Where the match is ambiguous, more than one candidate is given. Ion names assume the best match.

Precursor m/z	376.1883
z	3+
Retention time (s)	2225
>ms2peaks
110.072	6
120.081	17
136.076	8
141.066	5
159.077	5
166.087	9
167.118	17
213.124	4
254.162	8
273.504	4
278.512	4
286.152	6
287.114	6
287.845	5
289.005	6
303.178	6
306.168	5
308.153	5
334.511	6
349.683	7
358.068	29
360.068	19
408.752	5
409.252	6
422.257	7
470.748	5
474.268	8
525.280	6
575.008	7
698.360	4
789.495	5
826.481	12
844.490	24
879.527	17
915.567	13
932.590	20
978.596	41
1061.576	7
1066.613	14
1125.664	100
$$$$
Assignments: {"474.268": "y4", "306.168": "y5(2+)", "698.360": "y6", "349.683": "y6(2+)", "470.748": "y8(2+)", "159.077": "a2", "110.072": "imm(H)"}
Peptide: GELESHADRL
Assignment confidence: fairly confident
Other contenders: none found
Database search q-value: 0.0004
Organism: Homo sapiens
Observed mass: 1125.543 Da

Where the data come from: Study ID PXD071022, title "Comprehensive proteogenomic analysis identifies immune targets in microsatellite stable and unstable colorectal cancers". The sample is from Homo sapiens. The sample: material: primary tumor tissue (colon); clinical group: colorectal adenocarcinoma; extract: HLA class I peptides (W6/32 immunoprecipitation). Peptides analyzed as is, no protease digest. Source instrument: Orbitrap Ascend.